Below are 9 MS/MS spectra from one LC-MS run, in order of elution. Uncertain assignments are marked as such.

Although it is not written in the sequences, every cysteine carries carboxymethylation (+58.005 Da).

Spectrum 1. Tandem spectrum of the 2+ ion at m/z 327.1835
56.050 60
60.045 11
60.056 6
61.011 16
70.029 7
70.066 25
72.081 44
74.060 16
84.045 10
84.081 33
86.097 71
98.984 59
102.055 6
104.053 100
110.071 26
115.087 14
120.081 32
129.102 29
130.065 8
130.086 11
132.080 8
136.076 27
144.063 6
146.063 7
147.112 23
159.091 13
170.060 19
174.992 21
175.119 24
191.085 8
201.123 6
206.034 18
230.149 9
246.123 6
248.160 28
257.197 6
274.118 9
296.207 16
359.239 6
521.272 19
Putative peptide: no confident match

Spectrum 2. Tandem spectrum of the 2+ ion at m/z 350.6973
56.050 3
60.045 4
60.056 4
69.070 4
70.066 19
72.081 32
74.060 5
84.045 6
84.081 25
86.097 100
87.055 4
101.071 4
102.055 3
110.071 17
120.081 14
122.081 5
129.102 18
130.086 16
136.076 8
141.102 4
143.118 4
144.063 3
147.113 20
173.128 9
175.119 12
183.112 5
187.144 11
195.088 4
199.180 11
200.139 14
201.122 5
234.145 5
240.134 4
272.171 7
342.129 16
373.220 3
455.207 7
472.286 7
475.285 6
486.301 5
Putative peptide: none found

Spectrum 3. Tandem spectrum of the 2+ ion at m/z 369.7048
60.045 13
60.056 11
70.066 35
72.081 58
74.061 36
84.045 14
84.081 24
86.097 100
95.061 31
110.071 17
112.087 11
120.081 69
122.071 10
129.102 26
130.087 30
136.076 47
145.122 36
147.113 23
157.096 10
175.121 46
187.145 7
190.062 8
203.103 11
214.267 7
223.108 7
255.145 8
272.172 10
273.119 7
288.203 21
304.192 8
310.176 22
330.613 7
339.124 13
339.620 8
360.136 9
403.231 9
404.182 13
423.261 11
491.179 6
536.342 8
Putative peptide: no peptide assigned

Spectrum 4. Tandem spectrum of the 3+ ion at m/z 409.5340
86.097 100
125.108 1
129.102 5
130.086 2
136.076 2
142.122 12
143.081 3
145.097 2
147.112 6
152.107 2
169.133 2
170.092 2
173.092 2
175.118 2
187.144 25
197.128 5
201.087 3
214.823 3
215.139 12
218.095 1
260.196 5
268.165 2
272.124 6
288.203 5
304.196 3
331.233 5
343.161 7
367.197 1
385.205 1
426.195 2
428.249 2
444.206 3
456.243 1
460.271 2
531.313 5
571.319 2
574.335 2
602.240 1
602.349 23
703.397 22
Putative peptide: no peptide assigned

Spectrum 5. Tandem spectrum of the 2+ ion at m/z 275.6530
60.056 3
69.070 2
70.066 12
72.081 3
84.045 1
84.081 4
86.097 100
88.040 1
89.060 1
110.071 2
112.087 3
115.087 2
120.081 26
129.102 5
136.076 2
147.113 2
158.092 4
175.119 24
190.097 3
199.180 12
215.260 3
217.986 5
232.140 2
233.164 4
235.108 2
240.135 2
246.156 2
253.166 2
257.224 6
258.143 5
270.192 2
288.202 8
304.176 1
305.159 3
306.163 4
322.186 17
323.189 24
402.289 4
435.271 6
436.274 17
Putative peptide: no confident match

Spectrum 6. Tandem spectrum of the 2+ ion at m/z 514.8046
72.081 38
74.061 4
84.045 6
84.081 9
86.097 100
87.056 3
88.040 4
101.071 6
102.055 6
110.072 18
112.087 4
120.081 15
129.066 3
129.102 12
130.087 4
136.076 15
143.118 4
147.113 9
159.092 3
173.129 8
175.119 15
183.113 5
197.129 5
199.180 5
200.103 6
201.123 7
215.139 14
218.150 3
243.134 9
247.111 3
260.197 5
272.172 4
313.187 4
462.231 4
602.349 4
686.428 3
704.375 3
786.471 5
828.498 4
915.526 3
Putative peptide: LEAQLVDLK
Confidence: 60%
Competing matches: other [40%]
Fragment matches:
- y1, 147.113
- y2, 260.197
- y7, 786.471
- b2, 243.134
- y1-H2O, 129.102
- y1-NH3, 130.087
- a2, 215.139
- int(AQ), 200.103
- int(AQL), 313.187
- Imm-V, 72.081
- Imm-E-H2O, 84.045
- Imm-K-NH3, 84.081
- Imm-L/I, 86.097
- Imm-D, 88.040
- Imm-Q, 101.071
- Imm-E, 102.055

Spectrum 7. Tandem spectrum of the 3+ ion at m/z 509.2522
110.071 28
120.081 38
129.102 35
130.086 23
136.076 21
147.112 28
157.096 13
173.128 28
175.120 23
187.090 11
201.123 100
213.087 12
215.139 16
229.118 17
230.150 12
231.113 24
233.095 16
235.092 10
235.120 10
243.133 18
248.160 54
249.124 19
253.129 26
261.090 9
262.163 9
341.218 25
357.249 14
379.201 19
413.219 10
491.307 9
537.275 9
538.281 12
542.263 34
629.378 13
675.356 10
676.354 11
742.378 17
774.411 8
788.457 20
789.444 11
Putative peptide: no peptide assigned

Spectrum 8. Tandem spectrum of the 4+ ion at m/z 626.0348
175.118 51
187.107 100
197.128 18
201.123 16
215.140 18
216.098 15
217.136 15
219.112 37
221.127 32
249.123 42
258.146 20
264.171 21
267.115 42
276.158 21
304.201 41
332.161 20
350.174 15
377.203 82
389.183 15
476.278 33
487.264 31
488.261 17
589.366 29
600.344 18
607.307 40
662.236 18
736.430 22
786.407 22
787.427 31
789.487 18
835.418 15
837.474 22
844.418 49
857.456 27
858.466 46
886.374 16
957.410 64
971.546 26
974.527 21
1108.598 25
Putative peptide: YSEHFSIHCCPPFTFLNSKK
Confidence: 90%
Error: -3.6 ppm
Fragment matches:
- y4, 476.278
- y5, 589.366
- y5+++, 197.128
- y6, 736.430
- y7, 837.474
- b10++, 662.236

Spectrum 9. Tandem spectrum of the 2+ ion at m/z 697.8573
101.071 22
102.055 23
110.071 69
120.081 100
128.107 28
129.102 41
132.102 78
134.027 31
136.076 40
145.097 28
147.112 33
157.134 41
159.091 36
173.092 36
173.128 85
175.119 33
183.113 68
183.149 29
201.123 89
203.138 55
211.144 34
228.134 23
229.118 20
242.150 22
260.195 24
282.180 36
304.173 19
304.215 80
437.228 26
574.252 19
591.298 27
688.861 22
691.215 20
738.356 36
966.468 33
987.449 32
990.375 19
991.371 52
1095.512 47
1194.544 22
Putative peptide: VTVEDLFSEDLK
Confidence: 98%
Error: +1.7 ppm
Fragment matches:
- y1, 147.112
- y2, 260.195
- y5, 591.298
- y6, 738.356
- y8, 966.468
- y9, 1095.512
- b2, 201.123
- y1-H2O, 129.102
- b2-H2O, 183.113
- b3-H2O, 282.180
- a2, 173.128
- precursor-H2O++, 688.861
- Imm-E, 102.055
- Imm-F, 120.081

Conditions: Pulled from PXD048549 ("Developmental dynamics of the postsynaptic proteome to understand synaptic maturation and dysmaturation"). Species listed for the study: Callithrix jacchus and Mus musculus. Postsynaptic density purified by differential and sucrose gradient centrifugation; reduction, carboxymethylation, desalting, trypsin digestion; nano-LC C18 250 min gradient on Q Exactive HF-X, positive mode, top-10 data-dependent acquisition, label-free quantification. Sample details: health: normal; time: adult; extract: postsynaptic density fraction. Enzyme used for proteolysis: trypsin. MS/MS on Q Exactive HF-X, fragmentation by HCD.